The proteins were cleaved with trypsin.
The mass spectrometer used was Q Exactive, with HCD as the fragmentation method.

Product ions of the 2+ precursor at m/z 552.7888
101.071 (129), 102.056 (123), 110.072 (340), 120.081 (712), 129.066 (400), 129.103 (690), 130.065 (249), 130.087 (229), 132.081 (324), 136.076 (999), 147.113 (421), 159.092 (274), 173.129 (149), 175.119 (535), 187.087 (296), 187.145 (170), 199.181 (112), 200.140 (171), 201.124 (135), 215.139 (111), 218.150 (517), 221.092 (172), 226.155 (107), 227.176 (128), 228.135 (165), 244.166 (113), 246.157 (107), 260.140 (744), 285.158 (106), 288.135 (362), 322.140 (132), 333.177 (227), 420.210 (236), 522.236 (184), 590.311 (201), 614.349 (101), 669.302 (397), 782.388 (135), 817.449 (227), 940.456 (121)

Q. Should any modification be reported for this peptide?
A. Yes, deamidation on N8.

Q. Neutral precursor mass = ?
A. 1103.563 Da; that is (m/z − 1.00728) times 2.

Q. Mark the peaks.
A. [(129.103, "y1-H2O"), (130.087, "y1-NH3"), (147.113, "y1"), (159.092, "immonium W"), (200.140, "y2-H2O"), (201.124, "y2-NH3"), (218.150, "y2"), (260.140, "a2"), (285.158, "internal NLG"), (288.135, "b2"), (333.177, "y3"), (420.210, "y4"), (590.311, "y6"), (817.449, "y8"), (940.456, "b9-H2O")]

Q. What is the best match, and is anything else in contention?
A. TWNLGLSN(+0.98)AK (prob. 99%)

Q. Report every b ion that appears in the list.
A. b2.

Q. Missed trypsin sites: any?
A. Missed sites: 0.